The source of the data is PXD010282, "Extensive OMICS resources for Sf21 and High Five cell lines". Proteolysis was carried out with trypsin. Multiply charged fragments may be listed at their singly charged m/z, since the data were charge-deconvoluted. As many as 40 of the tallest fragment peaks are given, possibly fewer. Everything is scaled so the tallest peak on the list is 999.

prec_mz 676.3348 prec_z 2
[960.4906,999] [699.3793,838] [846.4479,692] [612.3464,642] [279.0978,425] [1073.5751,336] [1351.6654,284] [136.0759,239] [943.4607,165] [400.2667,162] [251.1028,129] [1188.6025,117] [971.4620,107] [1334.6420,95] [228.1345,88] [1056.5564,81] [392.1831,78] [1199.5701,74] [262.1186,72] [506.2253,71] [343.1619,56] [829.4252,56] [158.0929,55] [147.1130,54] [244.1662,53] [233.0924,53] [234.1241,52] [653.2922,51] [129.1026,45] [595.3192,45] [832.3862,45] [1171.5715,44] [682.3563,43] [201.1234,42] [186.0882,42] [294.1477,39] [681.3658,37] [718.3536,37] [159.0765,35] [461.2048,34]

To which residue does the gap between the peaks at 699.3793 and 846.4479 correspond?
Gap of 147.0686 observed, consistent with residue mass 147.0684 for phenylalanine (F).

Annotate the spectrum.
960.4906	y8+
699.3793	y6+
846.4479	y7+
612.3464	y5+
279.0978	b2+
1073.5751	y9+
1351.6654	precursor+
136.0759	imm(Y)
943.4607	y8-NH3+
400.2667	y3+
251.1028	a2+
1188.6025	y10+
228.1345	int. IN
1056.5564	y9-NH3+
392.1831	b3+
262.1186	int. NF
506.2253	b4+
343.1619	int. DIN
829.4252	y7-NH3+
147.1130	y1+
244.1662	y2+
234.1241	int. NF-CO
653.2922	b5+
129.1026	y1-H2O+
595.3192	y5-NH3+
1171.5715	y10-NH3+
682.3563	y6-NH3+
681.3658	y6-H2O+

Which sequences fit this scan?
1. YDINFSPDRPK, probability 0.99

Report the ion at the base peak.
You are looking at y8+ at m/z 960.4906, which corresponds to the last 8 residues (NFSPDRPK), charge 1+.

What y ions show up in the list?
y1, y2, y3, y5, y6, y7, y8, y9 and y10.